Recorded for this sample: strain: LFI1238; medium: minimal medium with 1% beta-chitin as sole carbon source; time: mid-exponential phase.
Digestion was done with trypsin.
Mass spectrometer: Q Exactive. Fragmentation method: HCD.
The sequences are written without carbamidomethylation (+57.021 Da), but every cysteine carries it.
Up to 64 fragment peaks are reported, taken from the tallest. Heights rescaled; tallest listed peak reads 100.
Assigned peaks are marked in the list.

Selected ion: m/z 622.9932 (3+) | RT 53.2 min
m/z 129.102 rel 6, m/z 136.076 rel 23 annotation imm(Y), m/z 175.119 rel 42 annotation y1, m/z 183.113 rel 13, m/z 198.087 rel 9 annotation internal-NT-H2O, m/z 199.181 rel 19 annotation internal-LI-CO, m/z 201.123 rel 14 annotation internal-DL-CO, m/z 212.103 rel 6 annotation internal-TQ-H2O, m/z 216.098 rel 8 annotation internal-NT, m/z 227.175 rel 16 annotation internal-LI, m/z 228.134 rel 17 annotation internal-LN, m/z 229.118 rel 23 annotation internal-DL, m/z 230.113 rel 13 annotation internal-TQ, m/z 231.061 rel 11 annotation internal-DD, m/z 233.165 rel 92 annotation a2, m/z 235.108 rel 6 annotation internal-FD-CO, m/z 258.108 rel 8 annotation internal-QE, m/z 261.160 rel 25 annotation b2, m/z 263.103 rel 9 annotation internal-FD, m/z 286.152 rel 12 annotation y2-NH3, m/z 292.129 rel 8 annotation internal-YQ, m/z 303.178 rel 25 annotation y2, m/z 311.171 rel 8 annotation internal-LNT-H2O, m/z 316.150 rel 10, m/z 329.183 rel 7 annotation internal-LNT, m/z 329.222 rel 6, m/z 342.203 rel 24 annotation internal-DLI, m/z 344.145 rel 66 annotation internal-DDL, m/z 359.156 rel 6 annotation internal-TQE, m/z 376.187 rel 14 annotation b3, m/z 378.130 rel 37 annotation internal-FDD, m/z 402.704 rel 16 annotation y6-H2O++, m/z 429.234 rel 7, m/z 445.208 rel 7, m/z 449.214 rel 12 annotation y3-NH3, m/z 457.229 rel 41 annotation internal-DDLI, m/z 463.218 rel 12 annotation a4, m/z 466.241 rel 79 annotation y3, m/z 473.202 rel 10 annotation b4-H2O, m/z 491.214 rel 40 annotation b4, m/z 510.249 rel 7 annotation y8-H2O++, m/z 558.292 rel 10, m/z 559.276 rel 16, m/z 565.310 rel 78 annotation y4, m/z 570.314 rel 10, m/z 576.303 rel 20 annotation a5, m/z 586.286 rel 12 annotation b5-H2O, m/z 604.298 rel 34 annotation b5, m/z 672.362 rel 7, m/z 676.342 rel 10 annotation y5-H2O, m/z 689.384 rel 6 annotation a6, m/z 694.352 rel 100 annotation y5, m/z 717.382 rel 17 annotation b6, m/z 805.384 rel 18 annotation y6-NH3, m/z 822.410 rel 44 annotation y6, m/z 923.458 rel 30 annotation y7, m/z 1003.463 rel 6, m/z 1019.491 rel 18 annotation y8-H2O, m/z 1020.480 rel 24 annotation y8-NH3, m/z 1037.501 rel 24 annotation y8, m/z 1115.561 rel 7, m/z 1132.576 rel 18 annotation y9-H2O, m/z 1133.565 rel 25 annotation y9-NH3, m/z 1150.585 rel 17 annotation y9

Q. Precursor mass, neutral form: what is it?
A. 1865.958 Da, which is the difference m/z − 1.00728 multiplied by 3.

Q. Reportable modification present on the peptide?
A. No, none to report.

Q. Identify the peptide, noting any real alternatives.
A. LFDDLILNTQEVYQR, 0.99

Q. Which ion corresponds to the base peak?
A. m/z 694.352 corresponds to y5, i.e. the last 5 residues (EVYQR), charge 1+.